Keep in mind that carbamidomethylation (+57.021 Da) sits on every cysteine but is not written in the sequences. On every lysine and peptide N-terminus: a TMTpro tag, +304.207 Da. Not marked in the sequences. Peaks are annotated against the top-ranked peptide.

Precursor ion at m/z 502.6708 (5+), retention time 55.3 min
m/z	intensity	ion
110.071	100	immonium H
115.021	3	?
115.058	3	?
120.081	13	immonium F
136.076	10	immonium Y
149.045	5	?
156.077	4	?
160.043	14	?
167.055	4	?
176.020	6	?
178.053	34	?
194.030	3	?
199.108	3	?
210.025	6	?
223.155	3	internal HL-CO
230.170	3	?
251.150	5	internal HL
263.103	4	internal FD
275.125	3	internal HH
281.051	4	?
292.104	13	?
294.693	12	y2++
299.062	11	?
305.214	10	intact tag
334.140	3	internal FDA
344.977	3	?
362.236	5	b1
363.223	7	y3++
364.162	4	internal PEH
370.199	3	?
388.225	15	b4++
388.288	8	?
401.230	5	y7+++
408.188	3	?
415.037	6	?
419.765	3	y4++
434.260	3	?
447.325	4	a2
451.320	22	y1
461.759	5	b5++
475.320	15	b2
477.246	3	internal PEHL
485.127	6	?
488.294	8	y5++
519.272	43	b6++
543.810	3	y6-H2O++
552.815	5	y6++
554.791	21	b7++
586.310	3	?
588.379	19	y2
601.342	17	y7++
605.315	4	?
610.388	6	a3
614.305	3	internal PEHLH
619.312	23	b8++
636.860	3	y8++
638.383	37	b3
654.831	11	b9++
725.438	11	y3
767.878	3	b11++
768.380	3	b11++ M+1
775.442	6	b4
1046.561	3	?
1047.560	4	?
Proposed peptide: GLYHFDAEAPEHLHHK
Reliability: near certain
Monoisotopic mass: 2508.3159 Da
Precursor mass error: +0.7 ppm
Matched intensity: 74%
Backbone bonds with an ion: 15 of 15
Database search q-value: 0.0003
Observed mass: 2508.318 Da
Stretches of unproven order: none

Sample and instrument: The study's record names Acyrthosiphon pisum and Mus musculus. Experimental condition: material: tissue membrane protein fraction (pooled TMT mix of six tissues); tmt channels: kidney, heart, brain, liver, brown adipose tissue, white adipose tissue (2 replicates each), tissue mixture; extract: SDC-ACE enriched de-palmitoylated peptides; method: TMTpro labelling, high pH RP fractionation, Orbitrap Exploris 480, HCD; fraction: high pH fraction 05. The protease used was trypsin. Acquired with HCD fragmentation.